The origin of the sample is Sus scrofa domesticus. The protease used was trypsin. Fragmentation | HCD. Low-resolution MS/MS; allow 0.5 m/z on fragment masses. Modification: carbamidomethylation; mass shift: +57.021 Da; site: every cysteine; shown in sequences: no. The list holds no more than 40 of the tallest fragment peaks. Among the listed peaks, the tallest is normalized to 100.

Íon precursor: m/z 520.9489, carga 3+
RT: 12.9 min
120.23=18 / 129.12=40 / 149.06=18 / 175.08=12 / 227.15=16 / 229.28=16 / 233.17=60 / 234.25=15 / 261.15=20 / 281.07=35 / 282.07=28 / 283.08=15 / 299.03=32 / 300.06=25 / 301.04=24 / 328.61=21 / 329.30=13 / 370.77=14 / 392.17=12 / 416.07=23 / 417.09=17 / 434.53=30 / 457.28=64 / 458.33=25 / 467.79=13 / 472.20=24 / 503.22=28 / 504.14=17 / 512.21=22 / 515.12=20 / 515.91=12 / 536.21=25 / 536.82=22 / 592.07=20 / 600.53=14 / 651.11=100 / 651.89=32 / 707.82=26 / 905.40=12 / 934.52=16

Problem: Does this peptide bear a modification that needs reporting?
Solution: Nope.

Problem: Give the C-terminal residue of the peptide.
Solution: R = arginine.

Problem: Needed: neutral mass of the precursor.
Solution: 1559.825 Da [(m/z − 1.00728) × 3].

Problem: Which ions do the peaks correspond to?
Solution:
- y11(2+), 651.11
- y4, 457.28
- a2, 233.17
- y11(3+), 434.53
- y12(2+), 707.82
- y4 iso1, 458.33
- y9(2+), 536.21
- b4-H2O or y12(3+), 472.20
- y6(2+), 328.61
- prec-H2O(3+), 515.12
- b2, 261.15
- imm(F), 120.23
- y4(2+), 229.28
- y8, 934.52
- y10(2+), 600.53
- y8(2+), 467.79
- b7, 905.40
- y1, 175.08

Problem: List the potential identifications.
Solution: FLTQHYDAKPKGR
How sure: 99%

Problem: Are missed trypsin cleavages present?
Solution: Yes: after K11 (1 in all).

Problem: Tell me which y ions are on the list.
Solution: y1, y4, y6, y8, y9, y10, y11 and y12.

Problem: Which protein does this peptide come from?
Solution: Angiogenin (ANG, P31346), residues 33 to 45.